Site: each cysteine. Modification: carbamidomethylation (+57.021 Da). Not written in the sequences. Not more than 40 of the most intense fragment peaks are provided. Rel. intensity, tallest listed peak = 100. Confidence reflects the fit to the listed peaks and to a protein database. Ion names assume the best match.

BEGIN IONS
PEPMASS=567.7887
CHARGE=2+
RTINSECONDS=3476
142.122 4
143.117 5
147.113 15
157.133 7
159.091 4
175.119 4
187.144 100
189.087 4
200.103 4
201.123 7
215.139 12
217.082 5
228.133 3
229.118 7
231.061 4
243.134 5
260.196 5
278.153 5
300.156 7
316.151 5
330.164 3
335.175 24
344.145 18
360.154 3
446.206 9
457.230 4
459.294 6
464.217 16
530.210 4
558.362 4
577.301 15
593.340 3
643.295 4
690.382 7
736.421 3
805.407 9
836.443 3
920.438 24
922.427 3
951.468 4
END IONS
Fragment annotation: 147.113 (y1), 187.144 (a2), 201.123 (int. LD-CO), 215.139 (b2), 229.118 (int. LD), 231.061 (int. DD), 243.134 (int. IE), 278.153 (y2), 300.156 (int. IEG), 330.164 (b3), 335.175 (y3), 344.145 (int. LDD), 446.206 (y4-H2O), 457.230 (int. LDDI), 464.217 (y4), 577.301 (y5), 690.382 (y6), 805.407 (y7), 920.438 (y8)
Putative peptide: TLDDIIEGMK 99%
Precursor mass error: -0.9 ppm; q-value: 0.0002; Source protein: Orotate phosphoribosyltransferase (MMYC01_205553, A0A175W272); Position in protein: 202-211; Species: Madurella mycetomatis; Measured neutral mass: 1133.563 Da; Cleavage: one end was not made by the enzyme; Residues whose order the peaks leave open: T1-L2

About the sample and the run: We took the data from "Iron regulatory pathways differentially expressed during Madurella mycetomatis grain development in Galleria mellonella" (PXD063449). Sample from Madurella mycetomatis. The protease used was trypsin. Instrument and fragmentation method: Q Exactive, HCD.